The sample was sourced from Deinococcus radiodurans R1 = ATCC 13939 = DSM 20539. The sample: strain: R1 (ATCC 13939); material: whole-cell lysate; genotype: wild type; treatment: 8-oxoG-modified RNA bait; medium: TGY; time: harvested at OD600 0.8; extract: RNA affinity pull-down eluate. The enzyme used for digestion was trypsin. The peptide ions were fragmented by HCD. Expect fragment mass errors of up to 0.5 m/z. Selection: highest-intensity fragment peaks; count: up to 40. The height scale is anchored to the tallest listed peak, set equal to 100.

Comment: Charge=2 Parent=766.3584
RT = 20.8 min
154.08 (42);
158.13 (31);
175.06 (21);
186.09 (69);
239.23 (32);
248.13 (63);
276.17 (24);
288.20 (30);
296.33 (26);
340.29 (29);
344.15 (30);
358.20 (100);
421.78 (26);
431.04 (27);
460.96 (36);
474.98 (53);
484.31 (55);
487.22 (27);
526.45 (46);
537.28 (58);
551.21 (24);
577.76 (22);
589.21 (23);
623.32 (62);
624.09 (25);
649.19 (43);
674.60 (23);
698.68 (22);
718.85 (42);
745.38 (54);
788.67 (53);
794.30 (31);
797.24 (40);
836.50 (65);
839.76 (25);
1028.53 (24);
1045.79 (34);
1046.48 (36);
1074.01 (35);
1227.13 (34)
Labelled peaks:
175.06  y(1)
276.17  y(2)
340.29  b(4)-H2O
358.20  b(4)
487.22  b(5)
589.21  y(5)
623.32  y(11)++
788.67  y(7)
1028.53  y(9)-NH3
1045.79  y(9)
Interpretation: SAQAEQEAQNAQTR, probability 99%
Calculated mass: 1530.7023 Da | Matched intensity: 26% | Bond coverage: 7 of 13 | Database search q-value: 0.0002 | From protein: DUF3084 domain-containing protein (DR_2133, Q9RSJ1) | Organism: Deinococcus radiodurans | Stretches of unproven order: S1-Q3, Q6-E7, A8-Q9, N10-Q12